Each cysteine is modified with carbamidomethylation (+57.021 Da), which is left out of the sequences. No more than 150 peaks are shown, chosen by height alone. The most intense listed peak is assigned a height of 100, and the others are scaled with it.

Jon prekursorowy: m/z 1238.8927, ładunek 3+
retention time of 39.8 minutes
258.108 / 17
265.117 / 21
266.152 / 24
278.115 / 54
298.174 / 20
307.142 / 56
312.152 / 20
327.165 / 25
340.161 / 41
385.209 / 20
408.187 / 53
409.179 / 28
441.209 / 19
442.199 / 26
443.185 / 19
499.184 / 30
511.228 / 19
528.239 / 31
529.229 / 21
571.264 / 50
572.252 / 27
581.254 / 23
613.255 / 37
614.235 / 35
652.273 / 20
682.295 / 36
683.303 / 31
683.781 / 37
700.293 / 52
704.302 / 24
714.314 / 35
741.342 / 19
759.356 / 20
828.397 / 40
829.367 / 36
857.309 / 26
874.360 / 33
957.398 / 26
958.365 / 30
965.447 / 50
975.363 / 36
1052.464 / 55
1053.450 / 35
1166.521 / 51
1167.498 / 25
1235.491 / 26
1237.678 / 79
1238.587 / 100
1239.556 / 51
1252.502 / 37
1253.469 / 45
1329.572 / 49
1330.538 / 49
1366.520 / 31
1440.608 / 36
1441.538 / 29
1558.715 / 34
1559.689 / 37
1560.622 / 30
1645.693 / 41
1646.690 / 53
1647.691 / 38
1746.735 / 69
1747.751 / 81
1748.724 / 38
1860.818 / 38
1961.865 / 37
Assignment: TPQNSADCTYNLSSTLTLTSTQ[Deamidated]YNSHKEYTCK, probability 0.75; else TPQNSADCTYNLSSTLTLTSTQYN[Deamidated]SHKEYTCK, probability 0.15
The doubt is over which residue is modified.
Neutral mass: 3713.656 Da
Peak labels, taking the likeliest candidate: y2 = 307.142; y3 = 408.187; y4 = 571.264; y5 = 700.293; y6 = 828.397; y7 = 965.447; y8 = 1052.464; y9 = 1166.521; y10 = 1329.572; y12 = 1559.689; y13 = 1646.690; y14 = 1747.751; y15 = 1860.818; y16 = 1961.865; y26++ = 1558.715; b3 = 327.165; b4 = 441.209; b5 = 528.239; b7 = 714.314; b9 = 975.363; b11 = 1252.502; y5-H2O = 682.295; y11-H2O = 1440.608; b6-H2O = 581.254; b8-NH3 = 857.309; b9-NH3 = 958.365; b29-NH3++ = 1645.693; int(TY) = 265.117; int(PQN) = 340.161; int(PQNSAD) = 613.255; y5-H2O iso1 = 683.303; y13 iso1 = 1647.691

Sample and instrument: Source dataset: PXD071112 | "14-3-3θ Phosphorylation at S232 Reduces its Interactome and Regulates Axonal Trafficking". Sample species: Mus musculus. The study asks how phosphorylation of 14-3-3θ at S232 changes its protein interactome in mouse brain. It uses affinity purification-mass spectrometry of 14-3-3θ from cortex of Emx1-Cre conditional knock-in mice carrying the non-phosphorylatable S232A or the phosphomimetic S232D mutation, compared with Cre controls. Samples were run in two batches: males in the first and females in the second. The sample: material: cerebral cortex; genotype: Cre control; sex: female; time: 3 months of age; extract: anti-14-3-3θ immunoprecipitation. For digestion, trypsin was used. Note that the data were acquired on LTQ Orbitrap Velos with HCD fragmentation.